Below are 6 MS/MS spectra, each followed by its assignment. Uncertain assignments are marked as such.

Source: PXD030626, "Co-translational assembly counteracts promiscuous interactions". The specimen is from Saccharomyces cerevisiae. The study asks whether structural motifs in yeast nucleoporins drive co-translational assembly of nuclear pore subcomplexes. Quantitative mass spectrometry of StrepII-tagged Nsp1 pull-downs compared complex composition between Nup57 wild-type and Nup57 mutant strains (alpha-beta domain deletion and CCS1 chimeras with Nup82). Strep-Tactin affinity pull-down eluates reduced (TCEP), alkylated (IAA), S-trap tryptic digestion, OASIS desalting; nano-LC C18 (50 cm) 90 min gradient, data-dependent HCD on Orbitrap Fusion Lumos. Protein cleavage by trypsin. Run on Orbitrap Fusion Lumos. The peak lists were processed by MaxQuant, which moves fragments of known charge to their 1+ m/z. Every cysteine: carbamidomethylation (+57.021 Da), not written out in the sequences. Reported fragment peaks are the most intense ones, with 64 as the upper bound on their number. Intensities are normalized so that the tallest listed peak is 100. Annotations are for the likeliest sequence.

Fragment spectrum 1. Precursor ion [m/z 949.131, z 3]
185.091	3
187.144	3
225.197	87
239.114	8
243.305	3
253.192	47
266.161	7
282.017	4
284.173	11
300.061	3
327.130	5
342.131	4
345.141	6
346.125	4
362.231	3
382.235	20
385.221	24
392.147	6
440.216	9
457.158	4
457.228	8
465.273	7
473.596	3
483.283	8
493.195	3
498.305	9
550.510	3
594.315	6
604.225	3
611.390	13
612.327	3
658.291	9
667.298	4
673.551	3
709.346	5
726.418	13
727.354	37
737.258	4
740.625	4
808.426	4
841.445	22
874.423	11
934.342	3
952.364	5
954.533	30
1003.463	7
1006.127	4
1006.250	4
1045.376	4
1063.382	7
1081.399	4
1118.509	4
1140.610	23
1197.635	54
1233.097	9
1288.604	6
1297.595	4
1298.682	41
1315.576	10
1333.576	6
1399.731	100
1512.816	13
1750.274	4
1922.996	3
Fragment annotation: nothing assigned
Peptide candidates: unassigned
Observed mass: 2844.371 Da

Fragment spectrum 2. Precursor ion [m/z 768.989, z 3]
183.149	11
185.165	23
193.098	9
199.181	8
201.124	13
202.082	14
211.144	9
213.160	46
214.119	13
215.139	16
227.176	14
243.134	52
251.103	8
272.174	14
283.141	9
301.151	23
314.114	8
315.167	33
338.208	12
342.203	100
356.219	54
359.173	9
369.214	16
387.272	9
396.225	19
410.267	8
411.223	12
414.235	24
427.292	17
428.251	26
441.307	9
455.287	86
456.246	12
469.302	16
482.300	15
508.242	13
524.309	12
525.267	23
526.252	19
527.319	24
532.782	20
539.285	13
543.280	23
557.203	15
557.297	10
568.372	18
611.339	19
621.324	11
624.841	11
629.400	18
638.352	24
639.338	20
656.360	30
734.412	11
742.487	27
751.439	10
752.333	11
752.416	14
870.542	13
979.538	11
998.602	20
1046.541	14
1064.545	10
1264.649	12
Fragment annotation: nothing assigned
Peptide candidates: unknown
Observed mass: 2303.945 Da

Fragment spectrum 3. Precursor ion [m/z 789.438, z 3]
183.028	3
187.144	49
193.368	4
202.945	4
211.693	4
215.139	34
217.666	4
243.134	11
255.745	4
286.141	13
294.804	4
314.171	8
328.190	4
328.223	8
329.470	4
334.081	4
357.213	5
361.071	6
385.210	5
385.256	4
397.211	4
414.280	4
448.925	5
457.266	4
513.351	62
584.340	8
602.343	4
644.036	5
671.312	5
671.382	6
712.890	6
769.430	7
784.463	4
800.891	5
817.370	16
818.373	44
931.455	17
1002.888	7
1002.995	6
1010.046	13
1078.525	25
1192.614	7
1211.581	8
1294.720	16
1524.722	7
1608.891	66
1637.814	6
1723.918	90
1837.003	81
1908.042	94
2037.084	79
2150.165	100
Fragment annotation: nothing assigned
Peptide candidates: no reliable match
Observed mass: 2365.292 Da

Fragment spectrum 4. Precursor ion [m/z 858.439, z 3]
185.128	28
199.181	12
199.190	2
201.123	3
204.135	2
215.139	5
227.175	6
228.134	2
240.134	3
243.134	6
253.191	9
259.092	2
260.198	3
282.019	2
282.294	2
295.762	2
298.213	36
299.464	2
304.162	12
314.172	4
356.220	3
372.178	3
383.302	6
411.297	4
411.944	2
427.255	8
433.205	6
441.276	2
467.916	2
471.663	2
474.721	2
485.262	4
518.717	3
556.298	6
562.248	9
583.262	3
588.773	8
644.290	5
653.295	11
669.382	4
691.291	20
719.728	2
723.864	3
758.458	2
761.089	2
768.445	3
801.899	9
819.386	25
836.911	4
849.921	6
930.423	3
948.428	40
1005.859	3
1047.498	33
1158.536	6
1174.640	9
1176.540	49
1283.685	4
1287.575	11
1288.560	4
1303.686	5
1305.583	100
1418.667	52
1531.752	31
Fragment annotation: nothing assigned
Peptide candidates: none found
Observed mass: 2572.295 Da

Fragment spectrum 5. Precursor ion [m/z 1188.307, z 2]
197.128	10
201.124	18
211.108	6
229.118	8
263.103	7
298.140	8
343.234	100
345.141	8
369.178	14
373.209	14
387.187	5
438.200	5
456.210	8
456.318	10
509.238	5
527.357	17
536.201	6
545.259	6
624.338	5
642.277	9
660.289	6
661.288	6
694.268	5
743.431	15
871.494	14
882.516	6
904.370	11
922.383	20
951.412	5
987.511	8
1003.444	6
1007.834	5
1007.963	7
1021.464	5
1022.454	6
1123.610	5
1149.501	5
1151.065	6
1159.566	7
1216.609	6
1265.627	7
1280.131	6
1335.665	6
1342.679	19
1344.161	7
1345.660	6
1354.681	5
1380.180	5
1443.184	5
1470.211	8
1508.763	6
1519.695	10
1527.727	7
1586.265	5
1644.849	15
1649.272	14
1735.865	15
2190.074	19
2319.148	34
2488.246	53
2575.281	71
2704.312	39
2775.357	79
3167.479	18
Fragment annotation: nothing assigned
Peptide candidates: no reliable match
Observed mass: 2374.599 Da

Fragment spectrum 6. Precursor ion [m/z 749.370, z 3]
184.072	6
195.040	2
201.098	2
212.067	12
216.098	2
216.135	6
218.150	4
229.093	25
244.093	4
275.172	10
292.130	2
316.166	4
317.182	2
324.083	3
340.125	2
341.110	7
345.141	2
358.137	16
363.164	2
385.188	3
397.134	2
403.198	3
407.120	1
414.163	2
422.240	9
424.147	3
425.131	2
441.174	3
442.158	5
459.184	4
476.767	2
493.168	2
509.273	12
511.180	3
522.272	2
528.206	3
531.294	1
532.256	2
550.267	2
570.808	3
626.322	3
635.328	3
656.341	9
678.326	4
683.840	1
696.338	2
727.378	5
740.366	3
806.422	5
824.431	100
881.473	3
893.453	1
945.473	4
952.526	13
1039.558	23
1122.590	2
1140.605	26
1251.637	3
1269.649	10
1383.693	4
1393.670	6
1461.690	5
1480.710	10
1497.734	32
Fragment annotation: nothing assigned
Peptide candidates: no peptide assigned
Observed mass: 2245.088 Da